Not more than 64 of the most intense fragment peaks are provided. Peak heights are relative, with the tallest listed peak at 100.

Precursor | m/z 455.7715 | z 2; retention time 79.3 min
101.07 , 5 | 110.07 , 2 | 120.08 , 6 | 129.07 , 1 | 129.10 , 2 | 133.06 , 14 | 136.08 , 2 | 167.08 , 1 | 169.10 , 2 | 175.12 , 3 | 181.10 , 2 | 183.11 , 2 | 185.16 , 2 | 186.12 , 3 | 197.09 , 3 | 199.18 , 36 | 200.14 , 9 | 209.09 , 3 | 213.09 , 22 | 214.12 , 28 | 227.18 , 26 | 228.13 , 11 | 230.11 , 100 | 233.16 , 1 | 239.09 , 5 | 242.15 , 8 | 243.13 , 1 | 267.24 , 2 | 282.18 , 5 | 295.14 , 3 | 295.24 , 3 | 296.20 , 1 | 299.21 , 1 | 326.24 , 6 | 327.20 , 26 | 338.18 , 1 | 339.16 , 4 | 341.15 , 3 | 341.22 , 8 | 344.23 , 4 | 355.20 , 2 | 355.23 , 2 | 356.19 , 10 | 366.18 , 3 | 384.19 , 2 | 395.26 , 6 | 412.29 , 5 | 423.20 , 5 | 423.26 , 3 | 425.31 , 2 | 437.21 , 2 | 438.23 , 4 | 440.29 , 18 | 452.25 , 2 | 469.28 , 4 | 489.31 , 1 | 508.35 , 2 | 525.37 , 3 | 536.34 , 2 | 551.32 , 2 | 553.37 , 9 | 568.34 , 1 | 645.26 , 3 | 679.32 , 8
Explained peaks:
| m/z | ion |
|---|---|
| 230.11 | y2 |
| 199.18 | a2 |
| 214.12 | internal-VN |
| 227.18 | b2 |
| 327.20 | internal-IVN |
| 213.09 | y2-NH3 |
| 440.29 | b4 |
| 133.06 | y1 |
| 228.13 | internal-NL |
| 356.19 | internal-NLQ |
| 200.14 | internal-NL-CO |
| 553.37 | b5 |
| 242.15 | internal-LQ |
| 326.24 | b3 |
| 412.29 | a4 |
| 341.15 | y3-NH3 |
| 423.26 | b4-NH3 |
| 186.12 | internal-VN-CO |
| 525.37 | a5 |
| 536.34 | b5-NH3 |
Top candidate: LIVNLQPN - 0.99
Mods: none
Error: +0.1 ppm
Matched intensity: 72%
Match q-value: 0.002
Source protein: Hemocyanin/hexamerin middle domain-containing protein (g.21749, A0A1B6FNL6)
Position in protein: 40-47

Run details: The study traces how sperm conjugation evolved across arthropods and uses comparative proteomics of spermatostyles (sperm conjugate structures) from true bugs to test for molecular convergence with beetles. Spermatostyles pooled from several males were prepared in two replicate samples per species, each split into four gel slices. Recorded for this sample: organism: Cuerna striata; material: spermatostyles (pooled from several males); extract: SDS-PAGE gel slice, in-gel tryptic digest; fraction: gel slice 2. Digestion: trypsin. What were the spectra measured on? Orbitrap Fusion Lumos.